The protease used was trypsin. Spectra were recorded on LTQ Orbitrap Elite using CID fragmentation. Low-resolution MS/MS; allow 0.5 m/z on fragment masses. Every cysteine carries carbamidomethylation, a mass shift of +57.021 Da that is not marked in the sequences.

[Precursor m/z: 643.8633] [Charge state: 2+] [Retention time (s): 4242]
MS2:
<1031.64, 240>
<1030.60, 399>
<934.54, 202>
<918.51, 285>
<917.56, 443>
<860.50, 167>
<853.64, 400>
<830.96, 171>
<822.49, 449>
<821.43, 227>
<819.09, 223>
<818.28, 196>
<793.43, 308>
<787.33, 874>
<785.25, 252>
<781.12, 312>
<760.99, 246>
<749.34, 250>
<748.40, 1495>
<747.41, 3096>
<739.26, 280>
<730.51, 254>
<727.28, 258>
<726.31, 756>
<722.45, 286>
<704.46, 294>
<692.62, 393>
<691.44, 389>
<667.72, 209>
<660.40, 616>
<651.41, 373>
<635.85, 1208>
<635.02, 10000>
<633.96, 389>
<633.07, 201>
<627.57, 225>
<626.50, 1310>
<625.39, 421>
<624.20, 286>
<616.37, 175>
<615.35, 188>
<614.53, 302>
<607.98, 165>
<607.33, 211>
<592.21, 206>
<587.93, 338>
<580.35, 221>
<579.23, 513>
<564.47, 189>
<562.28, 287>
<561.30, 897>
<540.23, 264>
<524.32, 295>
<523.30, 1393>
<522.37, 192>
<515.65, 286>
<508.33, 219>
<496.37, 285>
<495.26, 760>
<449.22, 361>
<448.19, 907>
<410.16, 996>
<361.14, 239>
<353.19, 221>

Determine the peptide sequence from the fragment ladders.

For the precursor at m/z 643.8633 in charge state 2+, the neutral mass is 1285.712 Da.

In the y series, reading runs from the C-terminus and begins at water plus a proton (19.018):
y2 361.14: +342.12 = a gap that fits R + W (order open)
y3 448.19: +87.05 = S
y4 561.30: +113.11 = L/I
y5 660.40: +99.10 = V
y6 747.41: +87.01 = S
y8 917.56: +170.15 = a gap that fits A + V, or G + L/I (order open)
y9 1030.60: +113.04 = L/I
Difference between MH+ and the last y ion: 256.12 = tentatively K/Q + K/Q

Result: [256.12 Da]L[170.15 Da]SVLS[342.12 Da], incomplete where a mass is shown. Each L may be isoleucine.

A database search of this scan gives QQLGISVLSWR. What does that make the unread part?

- QQ: calculated 256.117, observed 256.12
- GI: calculated 170.106, observed 170.15
- WR: calculated 342.180, observed 342.12
The peptide's calculated mass is 1285.714 Da.

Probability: 99%
Explained peaks:
precursor-H2O^2: 635.02
y6: 747.41
y6 iso1: 748.40
b5-NH3: 523.30
b4-NH3: 410.16
y3: 448.19
y4: 561.30
y5: 660.40
b8-NH3: 822.49
y8: 917.56
y9: 1030.60
y3 iso1: 449.22
b5-NH3 iso1: 524.32
y4 iso1: 562.28
y8 iso1: 918.51
b5: 540.23
y9 iso1: 1031.64
y2: 361.14
b8-H2O: 821.43
b3-NH3: 353.19
b5-H2O: 522.37